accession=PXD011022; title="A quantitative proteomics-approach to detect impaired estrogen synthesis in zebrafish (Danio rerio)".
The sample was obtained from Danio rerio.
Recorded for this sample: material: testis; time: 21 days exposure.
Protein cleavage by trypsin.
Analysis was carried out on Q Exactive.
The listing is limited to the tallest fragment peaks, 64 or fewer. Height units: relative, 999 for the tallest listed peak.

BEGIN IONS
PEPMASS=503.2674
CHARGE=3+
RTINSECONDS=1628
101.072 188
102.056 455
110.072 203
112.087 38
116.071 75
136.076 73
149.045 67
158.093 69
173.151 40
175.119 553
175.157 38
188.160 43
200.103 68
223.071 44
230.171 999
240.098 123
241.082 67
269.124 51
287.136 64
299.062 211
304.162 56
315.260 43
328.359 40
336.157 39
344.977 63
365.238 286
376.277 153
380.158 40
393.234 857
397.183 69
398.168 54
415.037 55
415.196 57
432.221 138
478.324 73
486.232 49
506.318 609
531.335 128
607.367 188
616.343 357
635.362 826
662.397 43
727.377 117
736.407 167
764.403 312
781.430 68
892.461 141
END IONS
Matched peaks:
175.12: y1
304.16: y2
432.22: y3
616.34: y5
393.23: b1
506.32: b2
635.36: b3
764.40: b4
892.46: b5
158.09: y1-NH3
287.14: y2-NH3
415.20: y3-NH3
486.23: y4-NH3
727.38: y6-NH3
365.24: a1
478.32: a2
607.37: a3
736.41: a4
200.10: int(AQ)
101.07: Q immonium
102.06: E immonium
112.09: R-NH3 immonium
136.08: Y immonium
230.17: whole tag
Call: (+229.16)-YLEEQIAQER, probability 0.99
PTMs: a TMT 6/10/11-plex tag on the N-terminus
Error: -5.1 ppm
Explained intensity: 79%
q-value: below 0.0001
Source protein: pancreatic elastase (cela1.6, Q6AZC0)
Organism: Danio rerio
Precursor neutral mass: 1506.780 Da